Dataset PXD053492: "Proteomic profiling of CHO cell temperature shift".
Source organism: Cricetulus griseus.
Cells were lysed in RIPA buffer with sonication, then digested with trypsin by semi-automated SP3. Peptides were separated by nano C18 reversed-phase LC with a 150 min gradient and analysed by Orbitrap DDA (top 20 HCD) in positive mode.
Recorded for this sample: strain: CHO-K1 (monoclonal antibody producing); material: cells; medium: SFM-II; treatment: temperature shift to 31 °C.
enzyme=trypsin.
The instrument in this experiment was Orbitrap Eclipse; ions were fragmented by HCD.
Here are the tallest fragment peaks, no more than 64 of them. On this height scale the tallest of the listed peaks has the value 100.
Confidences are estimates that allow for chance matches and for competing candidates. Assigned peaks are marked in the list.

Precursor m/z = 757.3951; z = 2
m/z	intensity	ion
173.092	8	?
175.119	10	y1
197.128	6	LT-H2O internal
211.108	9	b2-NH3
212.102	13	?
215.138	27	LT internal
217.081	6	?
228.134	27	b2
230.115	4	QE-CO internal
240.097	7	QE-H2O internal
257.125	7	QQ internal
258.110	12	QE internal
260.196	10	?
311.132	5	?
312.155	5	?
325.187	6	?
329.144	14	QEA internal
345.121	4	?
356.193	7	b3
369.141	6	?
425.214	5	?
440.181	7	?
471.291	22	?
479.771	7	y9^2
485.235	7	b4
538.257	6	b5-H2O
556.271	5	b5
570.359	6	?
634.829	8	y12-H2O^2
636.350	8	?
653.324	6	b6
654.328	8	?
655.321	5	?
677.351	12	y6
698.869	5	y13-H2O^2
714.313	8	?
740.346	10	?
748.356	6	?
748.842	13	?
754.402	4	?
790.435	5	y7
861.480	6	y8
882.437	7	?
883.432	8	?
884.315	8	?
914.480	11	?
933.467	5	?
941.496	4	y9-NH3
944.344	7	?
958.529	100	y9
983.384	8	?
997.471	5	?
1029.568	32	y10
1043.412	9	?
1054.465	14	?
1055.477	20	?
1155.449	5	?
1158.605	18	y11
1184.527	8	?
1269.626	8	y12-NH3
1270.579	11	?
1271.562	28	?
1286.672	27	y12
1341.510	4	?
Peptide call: VQQEAPALTNLSSR
Confidence: strong, 90%
Not ruled out: none
Molecular formula: C63H108N20O23; Mass error: -9.2 ppm; Share of listed intensity explained: 54%; Bonds covered: 8 of 13; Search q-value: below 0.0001; Residues whose order the peaks leave open: V1-Q2, T9-S13